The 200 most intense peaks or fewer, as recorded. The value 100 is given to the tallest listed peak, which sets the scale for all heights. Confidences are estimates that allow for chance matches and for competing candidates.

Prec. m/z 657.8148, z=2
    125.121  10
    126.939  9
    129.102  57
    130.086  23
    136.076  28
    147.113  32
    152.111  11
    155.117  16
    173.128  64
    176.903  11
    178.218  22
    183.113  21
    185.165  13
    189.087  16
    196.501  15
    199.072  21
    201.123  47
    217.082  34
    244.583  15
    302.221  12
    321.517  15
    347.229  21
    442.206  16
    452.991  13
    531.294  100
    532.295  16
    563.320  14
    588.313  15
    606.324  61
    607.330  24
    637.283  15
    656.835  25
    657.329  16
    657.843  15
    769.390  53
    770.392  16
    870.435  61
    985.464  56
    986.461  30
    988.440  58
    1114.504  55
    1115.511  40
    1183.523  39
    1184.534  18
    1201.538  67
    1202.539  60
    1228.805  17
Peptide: LSEDTYGW[Oxidation]TVK
Conf.: 75%
Lower-ranked matches: none found
What each peak is:
y(1)-H2O 129.102
y(1)-NH3 130.086
Y immonium 136.076
y(1) 147.113
a(2) 173.128
b(2)-H2O 183.113
SE-CO internal 189.087
SE-H2O internal 199.072
b(2) 201.123
SE internal 217.082
y(3) 347.229
y(4)-H2O 531.294
y(4)-H2O+i 532.295
y(5)-H2O 588.313
y(5) 606.324
y(5)+i 607.330
y(6) 769.390
y(6)+i 770.392
y(7) 870.435
y(8) 985.464
y(8)+i 986.461
y(9) 1114.504
y(9)+i 1115.511
y(10)-H2O 1183.523
y(10)-H2O+i 1184.534
y(10) 1201.538
y(10)+i 1202.539

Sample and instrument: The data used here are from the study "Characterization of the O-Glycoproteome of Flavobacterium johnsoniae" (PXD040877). The sample derives from Flavobacterium johnsoniae UW101. Sample details: strain: UW101; extract: SDS-PAGE gel bands, trypsin digest. Digested with trypsin. The instrument was Orbitrap Fusion Lumos.